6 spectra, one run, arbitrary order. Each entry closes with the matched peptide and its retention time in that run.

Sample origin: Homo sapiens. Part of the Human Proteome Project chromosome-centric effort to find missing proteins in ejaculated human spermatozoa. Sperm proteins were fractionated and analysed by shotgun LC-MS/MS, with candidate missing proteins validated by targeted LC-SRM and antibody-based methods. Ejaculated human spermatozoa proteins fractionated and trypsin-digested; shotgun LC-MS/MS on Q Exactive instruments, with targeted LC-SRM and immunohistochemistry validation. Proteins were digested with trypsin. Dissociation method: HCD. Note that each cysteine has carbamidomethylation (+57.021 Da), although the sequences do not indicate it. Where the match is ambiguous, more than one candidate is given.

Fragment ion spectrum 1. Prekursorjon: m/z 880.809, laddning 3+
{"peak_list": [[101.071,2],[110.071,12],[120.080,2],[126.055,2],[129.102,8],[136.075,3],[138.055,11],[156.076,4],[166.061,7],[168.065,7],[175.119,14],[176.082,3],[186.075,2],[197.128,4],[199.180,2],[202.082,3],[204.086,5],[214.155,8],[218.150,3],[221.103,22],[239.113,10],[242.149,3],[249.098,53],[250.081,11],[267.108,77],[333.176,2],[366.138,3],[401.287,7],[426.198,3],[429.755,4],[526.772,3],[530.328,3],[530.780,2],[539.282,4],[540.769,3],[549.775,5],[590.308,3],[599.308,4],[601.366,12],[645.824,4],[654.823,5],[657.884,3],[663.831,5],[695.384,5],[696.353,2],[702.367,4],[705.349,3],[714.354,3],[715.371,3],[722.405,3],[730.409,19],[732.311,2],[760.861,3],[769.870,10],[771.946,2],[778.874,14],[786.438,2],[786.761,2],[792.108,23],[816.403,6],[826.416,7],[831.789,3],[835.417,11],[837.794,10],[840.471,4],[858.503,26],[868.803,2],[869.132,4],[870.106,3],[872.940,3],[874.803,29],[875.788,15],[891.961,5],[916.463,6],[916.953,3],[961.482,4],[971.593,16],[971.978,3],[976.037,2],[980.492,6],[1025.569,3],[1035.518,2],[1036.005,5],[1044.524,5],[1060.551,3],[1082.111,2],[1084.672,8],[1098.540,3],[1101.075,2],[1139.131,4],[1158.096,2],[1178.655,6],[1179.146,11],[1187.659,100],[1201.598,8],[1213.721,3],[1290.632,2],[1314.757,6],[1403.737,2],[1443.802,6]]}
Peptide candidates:
#1 EHPNLVRDHVETELLKEAELIR (prob. 99%)
Peaks accounted for: 110.071 imm(H); 175.119 y1; 239.113 a2; 249.098 b2-H2O; 267.108 b2; 401.287 y3; 429.755 y7++; 530.328 y4; 540.769 b9-H2O++; 549.775 b9++; 590.308 b10-H2O++; 599.308 b10++; 601.366 y5; 654.823 b11-H2O++; 657.884 y11++; 663.831 b11++; 695.384 int PNLVRD; 705.349 b12-H2O++; 714.354 b12++; 722.405 y12++; 730.409 y6; 769.870 b13-H2O++; 771.946 y13++; 778.874 b13++; 792.108 y20+++; 826.416 b14-H2O++; 835.417 b14++; 837.794 y21+++; 840.471 y14++; 858.503 y7; 874.803 prec-H2O+++; 891.961 b15++; 961.482 b8; 971.593 y8; 976.037 y16++; 1025.569 y17++; 1082.111 y18++; 1084.672 y9; 1098.540 b9; 1139.131 y19++; 1178.655 y20-H2O++; 1179.146 y20-NH3++; 1187.659 y20++; 1213.721 y10; 1314.757 y11; 1443.802 y12
RT: 61.2 min

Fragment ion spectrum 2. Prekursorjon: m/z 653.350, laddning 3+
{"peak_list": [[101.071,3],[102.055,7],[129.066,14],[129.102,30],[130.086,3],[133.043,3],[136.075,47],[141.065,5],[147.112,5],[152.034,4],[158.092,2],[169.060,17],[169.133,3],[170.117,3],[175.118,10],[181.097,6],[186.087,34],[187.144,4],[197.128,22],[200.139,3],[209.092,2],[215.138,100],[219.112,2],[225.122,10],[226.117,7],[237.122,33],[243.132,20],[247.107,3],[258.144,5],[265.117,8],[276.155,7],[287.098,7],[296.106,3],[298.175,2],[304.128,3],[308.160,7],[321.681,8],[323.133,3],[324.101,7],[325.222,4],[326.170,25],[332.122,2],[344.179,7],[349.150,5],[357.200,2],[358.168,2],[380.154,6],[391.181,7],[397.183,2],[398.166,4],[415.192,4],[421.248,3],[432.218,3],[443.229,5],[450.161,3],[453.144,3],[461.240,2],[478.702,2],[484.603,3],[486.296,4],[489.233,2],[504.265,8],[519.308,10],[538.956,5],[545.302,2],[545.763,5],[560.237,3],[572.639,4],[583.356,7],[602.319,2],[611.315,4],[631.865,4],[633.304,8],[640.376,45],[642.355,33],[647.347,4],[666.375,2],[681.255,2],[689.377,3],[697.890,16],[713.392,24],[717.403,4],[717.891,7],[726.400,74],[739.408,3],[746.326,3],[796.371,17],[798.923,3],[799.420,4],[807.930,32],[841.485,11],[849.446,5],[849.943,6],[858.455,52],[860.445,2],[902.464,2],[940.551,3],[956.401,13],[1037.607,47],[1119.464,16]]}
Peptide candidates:
#1 EITYGN(deam)NKPVKAPLQER (prob. 95%)
Peaks accounted for: 101.071 imm(Q); 102.055 a1; 136.075 imm(Y); 158.092 y1-NH3; 169.133 int PV-CO; 175.118 y1; 197.128 int PV; 200.139 int KA; 215.138 a2; 225.122 b2-H2O; 237.122 int TY-CO; 243.132 b2; 247.107 int TY-H2O; 265.117 int TY; 287.098 int GN(deam)N; 321.681 y5++; 325.222 int KPV; 326.170 b3-H2O; 344.179 b3; 357.200 y6++; 415.192 y3-NH3; 421.248 y7++; 432.218 y3; 450.161 int YGN(deam)N; 489.233 b4-H2O; 519.308 y9++; 538.956 y14+++; 545.302 y4; 572.639 y15+++; 583.356 y10++; 631.865 y11-NH3++; 640.376 y11++; 642.355 y5; 647.347 prec-H2O+++; 689.377 y12-NH3++; 697.890 y12++; 713.392 y6; 717.891 y13-NH3++; 726.400 y13++; 798.923 y14-H2O++; 799.420 y14-NH3++; 807.930 y14++; 841.485 y7; 849.446 y15-H2O++; 849.943 y15-NH3++; 858.455 y15++; 940.551 y8; 1037.607 y9
RT: 31.6 min

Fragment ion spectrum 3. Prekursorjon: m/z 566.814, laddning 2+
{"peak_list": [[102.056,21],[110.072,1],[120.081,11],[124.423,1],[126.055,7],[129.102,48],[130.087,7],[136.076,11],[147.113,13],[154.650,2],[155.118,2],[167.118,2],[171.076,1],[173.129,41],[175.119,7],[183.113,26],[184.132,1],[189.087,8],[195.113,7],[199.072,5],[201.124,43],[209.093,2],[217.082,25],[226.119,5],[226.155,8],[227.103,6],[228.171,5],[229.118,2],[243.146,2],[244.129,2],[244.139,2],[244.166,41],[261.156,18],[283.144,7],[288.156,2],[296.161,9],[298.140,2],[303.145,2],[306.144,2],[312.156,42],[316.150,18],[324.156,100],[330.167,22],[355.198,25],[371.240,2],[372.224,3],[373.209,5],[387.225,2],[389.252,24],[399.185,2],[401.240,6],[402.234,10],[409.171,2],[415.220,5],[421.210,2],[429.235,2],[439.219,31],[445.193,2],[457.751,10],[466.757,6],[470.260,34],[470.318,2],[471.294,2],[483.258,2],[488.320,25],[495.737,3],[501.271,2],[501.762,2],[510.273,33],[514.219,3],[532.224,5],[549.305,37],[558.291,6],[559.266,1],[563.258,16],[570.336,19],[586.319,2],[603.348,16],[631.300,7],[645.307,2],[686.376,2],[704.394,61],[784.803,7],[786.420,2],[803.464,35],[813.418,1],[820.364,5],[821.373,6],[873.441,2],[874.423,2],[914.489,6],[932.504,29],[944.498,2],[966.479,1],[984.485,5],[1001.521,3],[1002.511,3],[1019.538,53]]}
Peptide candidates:
#1 ISEVTDVKNK (prob. 99%)
Peaks accounted for: 102.056 imm(E); 129.102 y1-H2O; 130.087 y1-NH3; 147.113 y1; 173.129 a2; 183.113 b2-H2O; 189.087 int SE-CO; 199.072 int SE-H2O; 201.124 b2; 217.082 int SE; 228.171 int VK; 229.118 int EV; 243.146 y2-H2O; 244.129 y2-NH3; 261.156 y2; 298.140 int SEV-H2O; 312.156 b3-H2O; 316.150 int SEV; 330.167 b3; 371.240 y3-H2O; 372.224 y3-NH3; 389.252 y3; 401.240 a4; 402.234 y7++; 415.220 int VTDV; 429.235 b4; 445.193 int EVTD; 457.751 y8-H2O++; 466.757 y8++; 471.294 y4-NH3; 488.320 y4; 501.271 y9-H2O++; 501.762 y9-NH3++; 510.273 y9++; 586.319 y5-NH3; 603.348 y5; 645.307 b6; 704.394 y6; 803.464 y7; 914.489 y8-H2O; 932.504 y8; 1001.521 y9-H2O; 1002.511 y9-NH3; 1019.538 y9
RT: 6.7 min

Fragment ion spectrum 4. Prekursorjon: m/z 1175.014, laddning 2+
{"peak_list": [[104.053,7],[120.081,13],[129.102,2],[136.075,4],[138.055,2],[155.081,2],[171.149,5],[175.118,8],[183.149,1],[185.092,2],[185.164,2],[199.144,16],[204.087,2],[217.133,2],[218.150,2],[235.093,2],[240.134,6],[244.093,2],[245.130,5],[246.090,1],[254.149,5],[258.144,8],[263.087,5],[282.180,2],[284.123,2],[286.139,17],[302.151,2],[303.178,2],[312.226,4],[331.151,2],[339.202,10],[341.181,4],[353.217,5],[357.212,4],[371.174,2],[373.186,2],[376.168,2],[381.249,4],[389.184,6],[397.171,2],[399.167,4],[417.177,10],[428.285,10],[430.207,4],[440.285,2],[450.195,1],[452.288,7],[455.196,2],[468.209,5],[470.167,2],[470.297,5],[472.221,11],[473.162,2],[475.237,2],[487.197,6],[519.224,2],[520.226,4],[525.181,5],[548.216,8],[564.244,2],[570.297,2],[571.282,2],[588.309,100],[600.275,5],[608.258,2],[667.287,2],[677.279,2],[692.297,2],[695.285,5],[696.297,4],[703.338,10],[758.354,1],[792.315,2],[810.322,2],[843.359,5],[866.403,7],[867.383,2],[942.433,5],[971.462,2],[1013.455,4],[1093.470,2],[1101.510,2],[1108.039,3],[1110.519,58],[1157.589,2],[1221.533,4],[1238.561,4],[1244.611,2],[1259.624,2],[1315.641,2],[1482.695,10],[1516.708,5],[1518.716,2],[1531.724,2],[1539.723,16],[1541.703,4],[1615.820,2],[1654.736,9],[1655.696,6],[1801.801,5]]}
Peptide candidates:
#1 N(deam)GIMMFDGPFQPFYDPSTQR (prob. 99%)
Peaks accounted for: 104.053 imm(M); 120.081 imm(F); 136.075 imm(Y); 155.081 int GP; 175.118 y1; 185.092 int PS; 235.093 int MM-CO; 245.130 int IM; 258.144 a3; 263.087 int MM; 286.139 b3; 302.151 int GIM; 303.178 y2; 373.186 int PFQ; 389.184 a4; 399.167 b4-H2O; 417.177 b4; 430.207 int GPFQ; 520.226 a5; 525.181 int MMFD; 548.216 b5; 570.297 y5-H2O; 571.282 y5-NH3; 588.309 y5; 677.279 b6-H2O; 695.285 b6; 703.338 y6; 792.315 b7-H2O; 810.322 b7; 866.403 y7; 1013.455 y8; 1110.519 y9; 1221.533 y10-NH3; 1238.561 y10; 1482.695 y12; 1539.723 y13; 1654.736 y14; 1801.801 y15
RT: 78.8 min

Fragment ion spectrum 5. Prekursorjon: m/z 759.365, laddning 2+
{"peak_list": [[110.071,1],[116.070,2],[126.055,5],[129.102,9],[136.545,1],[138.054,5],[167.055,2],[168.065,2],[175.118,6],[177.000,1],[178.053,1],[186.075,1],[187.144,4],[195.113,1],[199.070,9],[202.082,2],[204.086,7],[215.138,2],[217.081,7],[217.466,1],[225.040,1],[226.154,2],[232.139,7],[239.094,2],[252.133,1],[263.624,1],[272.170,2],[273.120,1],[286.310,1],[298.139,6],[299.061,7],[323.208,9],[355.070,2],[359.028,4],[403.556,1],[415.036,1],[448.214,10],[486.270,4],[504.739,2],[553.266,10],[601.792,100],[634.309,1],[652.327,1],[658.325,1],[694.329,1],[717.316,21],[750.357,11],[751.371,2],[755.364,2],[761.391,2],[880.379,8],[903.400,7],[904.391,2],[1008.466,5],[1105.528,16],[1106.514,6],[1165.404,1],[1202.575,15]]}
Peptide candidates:
#1 ESVPPKYPGDSEGR (prob. 99%)
Peaks accounted for: 175.118 y1; 195.113 int PP; 199.070 b2-H2O; 217.081 b2; 226.154 int PK; 232.139 y2; 298.139 b3-H2O; 323.208 int PPK; 448.214 y4; 486.270 int PPKY; 504.739 y9++; 553.266 y10++; 601.792 y11++; 717.316 y7; 750.357 prec-H2O++; 880.379 y8; 1008.466 y9; 1105.528 y10; 1202.575 y11
RT: 16.8 min

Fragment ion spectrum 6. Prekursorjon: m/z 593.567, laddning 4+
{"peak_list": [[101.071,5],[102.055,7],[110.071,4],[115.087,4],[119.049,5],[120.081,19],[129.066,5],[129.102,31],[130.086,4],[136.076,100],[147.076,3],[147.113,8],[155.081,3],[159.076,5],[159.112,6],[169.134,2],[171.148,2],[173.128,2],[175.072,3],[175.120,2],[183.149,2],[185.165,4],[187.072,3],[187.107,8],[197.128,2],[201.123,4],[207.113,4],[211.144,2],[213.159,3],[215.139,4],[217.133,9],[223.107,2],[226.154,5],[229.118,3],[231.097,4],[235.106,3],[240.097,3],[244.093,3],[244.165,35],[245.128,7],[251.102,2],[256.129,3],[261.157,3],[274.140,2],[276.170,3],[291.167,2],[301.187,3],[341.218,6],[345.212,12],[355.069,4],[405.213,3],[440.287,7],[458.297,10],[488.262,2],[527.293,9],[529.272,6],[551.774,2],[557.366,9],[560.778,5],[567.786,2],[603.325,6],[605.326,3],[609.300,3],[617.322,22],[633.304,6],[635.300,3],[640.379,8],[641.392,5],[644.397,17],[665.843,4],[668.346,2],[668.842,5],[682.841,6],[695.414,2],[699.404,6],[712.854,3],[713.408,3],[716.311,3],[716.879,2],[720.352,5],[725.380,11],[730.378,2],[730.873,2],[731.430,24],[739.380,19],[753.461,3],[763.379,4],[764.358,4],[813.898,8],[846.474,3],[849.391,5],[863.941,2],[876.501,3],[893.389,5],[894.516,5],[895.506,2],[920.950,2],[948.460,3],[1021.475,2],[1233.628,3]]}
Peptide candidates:
#1 KFETEEEKVLPFYSSVLTPK (prob. 99%)
Peaks accounted for: 102.055 imm(E); 120.081 imm(F); 129.102 y1-H2O; 130.086 y1-NH3; 136.076 imm(Y); 147.076 int SS-CO; 147.113 y1; 159.112 int SV-CO; 175.072 int SS; 183.149 int LP-CO; 185.165 int VL-CO; 187.107 int SV; 197.128 int LT-H2O; 211.144 int LP; 213.159 int VL; 215.139 int LT; 217.133 int PF-CO; 223.107 int YS-CO; 226.154 y2-H2O; 231.097 int ET; 244.165 y2; 245.128 int PF; 251.102 int YS; 256.129 int SSV-H2O; 274.140 int SSV; 276.170 b2; 345.212 y3; 405.213 b3; 440.287 y4-H2O; 458.297 y4; 551.774 b9-H2O++; 557.366 y5; 560.778 b9++; 617.322 b10++; 635.300 b5; 644.397 y6; 665.843 b11++; 730.378 b12-H2O++; 730.873 b12-NH3++; 731.430 y7; 739.380 b12++; 893.389 b7; 1021.475 b8; 1233.628 b10
RT: 63.1 min